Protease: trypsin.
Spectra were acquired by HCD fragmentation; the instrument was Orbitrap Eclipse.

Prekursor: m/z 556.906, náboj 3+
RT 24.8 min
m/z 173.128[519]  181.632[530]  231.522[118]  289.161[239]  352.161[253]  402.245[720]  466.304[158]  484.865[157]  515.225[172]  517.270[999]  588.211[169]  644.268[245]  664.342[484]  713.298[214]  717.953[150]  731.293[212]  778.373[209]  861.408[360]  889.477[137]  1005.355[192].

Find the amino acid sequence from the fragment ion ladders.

Given a precursor m/z of 556.906 and a charge of 3+, the neutral mass equals 1667.696 Da.

Stepping through the y ions from the C-terminus, beginning from water plus a proton (19.018):
y2 289.161: +270.143 = a gap consistent with N + R
y3 402.245: +113.084 = L/I
y4 517.270: +115.025 = D
y5 664.342: +147.072 = F
y6 778.373: +114.031 = N
Beyond the last y ion, up to the whole peptide (MH+): 890.33 = a stretch that the mass alone does not identify

b series, N-terminal residue first, counted from a proton (1.007):
b(n) 352.161: +351.154 = a stretch that the mass alone does not identify
b(n) 515.225: +163.064 = Y
b(n) 644.268: +129.043 = E
b(n) 731.293: +87.025 = S
b(n) 1005.355: +274.062 = a gap consistent with C(+57.02) + N

Given the precursor mass, the b ion at 731.293 and the y ion at 778.373 break bonds that are 160.04 apart: C(+57.02)

So far the sequence reads [gap 351.154]YESC[Carbamidomethyl]NFDL[gap 270.143], with masses in place of the unread parts. L = Leu or Ile.

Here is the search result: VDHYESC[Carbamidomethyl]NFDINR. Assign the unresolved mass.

- VDH: calculated 351.154, observed 351.154
- NR: calculated 270.144, observed 270.143
Calculated mass 1667.700 Da; observed 1667.696 Da.

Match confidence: high, 99%
Annotated peaks: y2 289.161; y3 402.245; y4 517.270; y5 664.342; y6 778.373; b3 352.161; b4 515.225; b5 644.268; b6 731.293; b8 1005.355; b6-H2O 713.298